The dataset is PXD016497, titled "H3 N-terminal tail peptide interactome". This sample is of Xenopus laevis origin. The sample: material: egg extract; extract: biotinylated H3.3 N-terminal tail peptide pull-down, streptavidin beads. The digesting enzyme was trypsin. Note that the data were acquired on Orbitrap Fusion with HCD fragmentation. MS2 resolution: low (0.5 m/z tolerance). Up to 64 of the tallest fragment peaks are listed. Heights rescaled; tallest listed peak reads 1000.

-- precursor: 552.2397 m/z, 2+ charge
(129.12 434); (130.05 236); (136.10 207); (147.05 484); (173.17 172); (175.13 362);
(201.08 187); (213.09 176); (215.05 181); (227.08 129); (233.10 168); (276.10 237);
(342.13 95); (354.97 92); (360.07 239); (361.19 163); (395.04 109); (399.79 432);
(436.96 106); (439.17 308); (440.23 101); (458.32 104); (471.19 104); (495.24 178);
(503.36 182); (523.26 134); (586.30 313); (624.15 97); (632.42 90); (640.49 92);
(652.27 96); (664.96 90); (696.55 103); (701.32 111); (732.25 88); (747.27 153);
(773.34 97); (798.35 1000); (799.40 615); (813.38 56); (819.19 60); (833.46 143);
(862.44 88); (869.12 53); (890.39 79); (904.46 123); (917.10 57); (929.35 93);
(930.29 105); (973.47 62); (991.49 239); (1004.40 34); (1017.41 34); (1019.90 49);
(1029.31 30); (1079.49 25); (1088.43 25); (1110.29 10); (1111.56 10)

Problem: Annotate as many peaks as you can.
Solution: y2 +EK 276.10, y3 +Y 439.17, y4 +F 586.30, y5 +D 701.32, y6 +P 798.35, y6(2+) 399.79, y7 +M 929.35, b2 +SS 175.13, y1-H2O 129.12, y1 or a2 147.05, Imm-Y 136.10, y3+i 440.23, y6+i 799.40

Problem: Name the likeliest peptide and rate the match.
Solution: SSMPDFYEK, 99%